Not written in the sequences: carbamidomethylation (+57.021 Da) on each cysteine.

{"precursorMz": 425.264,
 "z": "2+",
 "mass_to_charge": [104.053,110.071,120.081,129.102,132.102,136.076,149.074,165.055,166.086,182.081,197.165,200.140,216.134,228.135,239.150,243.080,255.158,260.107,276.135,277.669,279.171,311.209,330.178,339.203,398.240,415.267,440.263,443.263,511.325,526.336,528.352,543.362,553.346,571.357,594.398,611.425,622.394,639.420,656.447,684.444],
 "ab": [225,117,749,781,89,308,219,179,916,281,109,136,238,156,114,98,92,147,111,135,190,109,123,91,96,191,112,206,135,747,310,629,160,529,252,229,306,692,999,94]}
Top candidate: KSKNILF
Certainty: tentative
Fragment assignments:
ion	m/z
imm(F)	120.08
y1	166.09
b2	216.13
b5-NH3^2	277.67
y2	279.17
int(SKN)	330.18
b4-H2O	440.26
int(SKNI)	443.26
a5	543.36
b5-H2O	553.35
b5	571.36
a6	656.45
b6	684.44

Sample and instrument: Sample origin: Caenorhabditis elegans. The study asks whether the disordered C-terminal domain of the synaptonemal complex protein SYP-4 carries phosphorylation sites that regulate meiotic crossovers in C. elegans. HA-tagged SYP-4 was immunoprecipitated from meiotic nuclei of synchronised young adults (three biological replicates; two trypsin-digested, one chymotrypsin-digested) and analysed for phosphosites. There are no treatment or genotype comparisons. Conditions of this sample: strain: syp-4::ha(ie29); gfp::cosa-1(meIs8); genotype: HA-tagged SYP-4, GFP-tagged COSA-1; material: meiotic nuclei from germline; time: young adult (48 hours after L1); medium: peptone-enriched nematode growth medium with E. coli OP50; treatment: bait: anti-HA antibody (SYP-4::HA); extract: anti-HA immunoprecipitation, in-gel digestion. The protease used was chymotrypsin.